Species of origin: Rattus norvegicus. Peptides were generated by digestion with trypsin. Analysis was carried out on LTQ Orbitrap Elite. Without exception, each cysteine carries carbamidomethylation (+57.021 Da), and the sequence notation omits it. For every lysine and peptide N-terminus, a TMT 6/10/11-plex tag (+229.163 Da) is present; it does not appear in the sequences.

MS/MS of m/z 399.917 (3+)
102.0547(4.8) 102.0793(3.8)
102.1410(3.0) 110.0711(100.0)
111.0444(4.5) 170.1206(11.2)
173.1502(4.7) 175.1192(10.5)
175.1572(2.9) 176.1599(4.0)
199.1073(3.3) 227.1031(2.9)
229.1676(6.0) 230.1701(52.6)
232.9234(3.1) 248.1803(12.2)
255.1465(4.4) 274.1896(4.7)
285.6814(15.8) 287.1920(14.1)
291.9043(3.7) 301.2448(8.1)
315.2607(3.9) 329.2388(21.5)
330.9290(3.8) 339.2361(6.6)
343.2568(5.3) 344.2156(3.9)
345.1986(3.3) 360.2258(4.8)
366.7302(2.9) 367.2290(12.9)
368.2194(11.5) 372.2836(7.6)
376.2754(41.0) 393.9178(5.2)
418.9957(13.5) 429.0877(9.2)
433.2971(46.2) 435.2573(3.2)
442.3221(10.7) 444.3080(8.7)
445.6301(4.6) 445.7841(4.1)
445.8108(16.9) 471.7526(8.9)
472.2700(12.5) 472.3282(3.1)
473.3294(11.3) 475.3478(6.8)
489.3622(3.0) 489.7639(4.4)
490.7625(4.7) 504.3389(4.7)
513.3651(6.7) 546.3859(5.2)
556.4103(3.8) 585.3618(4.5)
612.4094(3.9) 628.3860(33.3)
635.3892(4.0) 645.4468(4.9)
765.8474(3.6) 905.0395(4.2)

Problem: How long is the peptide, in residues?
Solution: Residues: 7.

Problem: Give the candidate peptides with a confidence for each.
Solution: VIADHGK
Probability correct: 98%

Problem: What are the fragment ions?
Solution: immonium H = 110.0711; cleaved tag = 230.1701; y3²⁺ = 285.6814; a1 = 301.2448; b1 = 329.2388; y1 = 376.2754; y2 = 433.2971; y6²⁺ = 435.2573; b2 = 442.3221; b3 = 513.3651; b4 = 628.3860

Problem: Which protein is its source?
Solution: Asparagine synthetase domain-containing protein 1 (Asnsd1, A6INT9), residues 536 to 542; it is shared, with other genes numbering 1.

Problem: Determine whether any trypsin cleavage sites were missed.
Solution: None.

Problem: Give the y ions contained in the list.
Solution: y1, y2, y3 and y6.

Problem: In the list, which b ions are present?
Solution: b1, b2, b3 and b4.